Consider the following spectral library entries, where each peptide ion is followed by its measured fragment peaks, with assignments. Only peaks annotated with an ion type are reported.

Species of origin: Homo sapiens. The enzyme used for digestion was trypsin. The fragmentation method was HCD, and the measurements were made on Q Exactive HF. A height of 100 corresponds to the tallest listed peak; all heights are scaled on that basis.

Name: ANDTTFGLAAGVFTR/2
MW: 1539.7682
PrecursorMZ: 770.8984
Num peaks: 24
120.08 25 Imm-F
169.06 7 b2-NH3
175.12 16 y1
186.09 19 b2
217.08 7 DT internal
228.13 15 AGV internal
230.08 10 ND internal
231.11 8 TF-H2O internal
249.12 10 TF internal
301.11 18 b3
384.15 9 b4-H2O
385.13 8 b4-NH3
402.16 11 b4
423.23 19 y3
485.20 12 b5-H2O
579.33 34 y5
650.36 45 y6
721.40 68 y7
834.48 26 y8
891.50 100 y9
1038.57 79 y10
1139.62 36 y11
1240.67 14 y12
1355.69 9 y13
Match probability: 90%

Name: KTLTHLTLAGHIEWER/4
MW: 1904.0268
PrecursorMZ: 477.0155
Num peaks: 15
175.12 77 y1
435.22 27 y6^2
463.73 20 y7^2
487.92 21 y12^3
490.24 52 y3
499.25 39 y8^2
555.79 23 y9^2
581.34 27 b5
606.31 47 y10^2
619.28 100 y4
662.85 21 y11^2
732.37 75 y5
869.43 17 y6
926.45 30 y7
997.48 32 y8
Match probability: 99%

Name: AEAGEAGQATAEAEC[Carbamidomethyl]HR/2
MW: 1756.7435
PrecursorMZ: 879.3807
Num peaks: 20
173.09 20 a2
175.12 36 y1
201.09 55 b2
258.11 56 EAG internal
272.12 23 b3
329.15 41 b4
440.18 28 b5-H2O
458.19 26 b5
472.21 31 y3
529.23 19 b6
601.25 27 y4
672.29 44 y5
801.33 44 y6
870.87 27 p-NH3^2
872.37 60 y7
973.41 83 y8
1044.45 96 y9
1172.51 27 y10
1229.53 100 y11
1300.57 61 y12
Match probability: 99%